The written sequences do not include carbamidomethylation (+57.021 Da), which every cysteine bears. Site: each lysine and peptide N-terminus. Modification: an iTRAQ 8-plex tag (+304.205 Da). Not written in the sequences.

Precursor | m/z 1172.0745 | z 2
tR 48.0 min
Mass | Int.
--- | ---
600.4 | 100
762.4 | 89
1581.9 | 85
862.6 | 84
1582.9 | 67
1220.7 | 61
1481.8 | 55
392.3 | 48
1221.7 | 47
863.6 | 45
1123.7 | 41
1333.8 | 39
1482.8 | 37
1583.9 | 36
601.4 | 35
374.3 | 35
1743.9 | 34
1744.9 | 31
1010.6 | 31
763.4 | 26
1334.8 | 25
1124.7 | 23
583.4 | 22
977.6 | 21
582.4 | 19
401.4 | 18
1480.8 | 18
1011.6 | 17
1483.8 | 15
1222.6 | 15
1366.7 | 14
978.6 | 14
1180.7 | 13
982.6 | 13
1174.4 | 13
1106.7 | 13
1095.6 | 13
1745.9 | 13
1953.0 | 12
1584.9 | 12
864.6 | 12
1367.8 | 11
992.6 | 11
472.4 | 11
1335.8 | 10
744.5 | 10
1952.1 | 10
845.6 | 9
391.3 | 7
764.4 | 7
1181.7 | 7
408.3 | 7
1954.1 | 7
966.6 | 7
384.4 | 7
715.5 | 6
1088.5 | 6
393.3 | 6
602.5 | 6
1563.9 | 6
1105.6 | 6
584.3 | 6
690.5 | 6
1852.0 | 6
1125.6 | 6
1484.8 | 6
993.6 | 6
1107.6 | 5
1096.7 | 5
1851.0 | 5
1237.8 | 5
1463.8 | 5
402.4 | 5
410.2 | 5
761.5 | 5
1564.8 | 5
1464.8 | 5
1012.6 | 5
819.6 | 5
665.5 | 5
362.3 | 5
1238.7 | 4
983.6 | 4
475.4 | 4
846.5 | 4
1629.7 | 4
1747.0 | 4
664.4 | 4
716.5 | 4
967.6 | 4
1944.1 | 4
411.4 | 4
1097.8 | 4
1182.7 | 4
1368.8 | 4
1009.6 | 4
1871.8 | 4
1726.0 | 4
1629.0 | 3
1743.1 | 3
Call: STN(-nh3)GDTFLGGEDFDQALLR
Assignment confidence: 0.70
Measured neutral mass: 2342.134 Da
What each peak is: {"401.4": "y3", "472.4": "y4", "600.4": "y5", "715.5": "y6", "862.6": "y7", "977.6": "y8", "1220.7": "y11", "1333.8": "y12", "1480.8": "y13", "1581.9": "y14", "1851.0": "y17", "1952.1": "y18", "392.3": "b1", "762.4": "b5", "1010.6": "b7", "1123.7": "b8", "1180.7": "b9", "1237.8": "b10", "1366.7": "b11", "1481.8": "b12", "1629.0": "b13", "1743.9": "b14", "384.4": "y3-NH3", "583.4": "y5-NH3", "1088.5": "y9-H2O", "1563.9": "y14-H2O", "475.4": "b2-H2O", "744.5": "b5-H2O", "992.6": "b7-H2O", "1105.6": "b8-H2O", "982.6": "a7", "1095.6": "a8", "582.4": "y5-H2O or y10^2+", "845.6": "y7-NH3 or b6-H2O", "1106.7": "y9 or b8-NH3", "393.3": "b1 isotope", "402.4": "y3 isotope", "584.3": "y5-NH3 isotope", "601.4": "y5 isotope", "716.5": "y6 isotope", "763.4": "b5 isotope", "978.6": "y8 isotope", "1011.6": "b7 isotope", "1124.7": "b8 isotope", "1181.7": "b9 isotope", "1221.7": "y11 isotope", "1238.7": "b10 isotope", "1334.8": "y12 isotope", "1367.8": "b11 isotope", "1482.8": "b12 isotope", "1582.9": "y14 isotope", "1744.9": "b14 isotope", "1852.0": "y17 isotope", "1953.0": "y18 isotope"}

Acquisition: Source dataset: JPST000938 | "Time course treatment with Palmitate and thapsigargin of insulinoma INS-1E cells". Sampled organism(s): Rattus rattus. Conditions of this sample: material: INS-1E insulinoma cells; strain: INS-1E. Protease used: trypsin. Fragment spectra were generated by CID and measured on LTQ Orbitrap Velos. The fragment scans are low resolution (about ±0.5 m/z).